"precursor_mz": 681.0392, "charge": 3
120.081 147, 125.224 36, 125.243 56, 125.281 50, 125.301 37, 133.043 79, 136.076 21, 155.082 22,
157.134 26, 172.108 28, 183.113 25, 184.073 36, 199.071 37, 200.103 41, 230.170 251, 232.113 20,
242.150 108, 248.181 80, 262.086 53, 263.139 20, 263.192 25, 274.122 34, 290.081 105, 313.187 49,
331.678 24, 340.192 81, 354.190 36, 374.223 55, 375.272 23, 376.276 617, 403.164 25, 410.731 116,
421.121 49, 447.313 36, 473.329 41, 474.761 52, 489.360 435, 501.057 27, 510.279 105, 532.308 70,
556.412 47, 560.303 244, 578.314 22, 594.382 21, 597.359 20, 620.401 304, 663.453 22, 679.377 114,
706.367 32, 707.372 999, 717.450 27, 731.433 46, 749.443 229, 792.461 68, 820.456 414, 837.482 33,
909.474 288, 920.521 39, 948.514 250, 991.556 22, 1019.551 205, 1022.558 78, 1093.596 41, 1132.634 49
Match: [TMT6plex]-GSWFIQALC[Carbamidomethyl]EMLK[TMT6plex] [99%]
Mods: a TMT 6/10/11-plex tag on the N-terminus, carbamidomethylation on C9 and a TMT 6/10/11-plex tag on K13
Mass error: +0.8 ppm
Share of listed intensity explained: 81%
Cleavages seen: 11 of 12
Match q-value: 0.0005
From protein: Caspase-3 (CASP3, A0A8C5CM19)
Residues: 279-291
Observed mass: 2040.096 Da
Assigned peaks:
imm F	120.08
imm C(cam)	133.04
internal QA-CO	172.11
internal QA	200.10
cleaved tag	230.17
internal IQ	242.15
internal C[Carbamidomethyl]E-CO	262.09
internal LC[Carbamidomethyl]	274.12
internal C[Carbamidomethyl]E	290.08
internal IQA	313.19
b2	374.22
y1	376.28
internal LC[Carbamidomethyl]E	403.16
internal C[Carbamidomethyl]EM	421.12
y2	489.36
a3	532.31
b3	560.30
y3	620.40
a4	679.38
b4	707.37
y4-H2O	731.43
y4	749.44
a5	792.46
b5	820.46
y5	909.47
a6	920.52
b6	948.51
a7	991.56
b7	1019.55
y6	1022.56
y7	1093.60
b8	1132.63

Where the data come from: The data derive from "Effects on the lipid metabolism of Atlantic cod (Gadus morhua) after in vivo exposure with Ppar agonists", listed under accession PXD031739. This one is from Gadus morhua. Conditions of this sample: material: liver. Peptides were produced with trypsin as the protease. Measured on Q Exactive (HCD).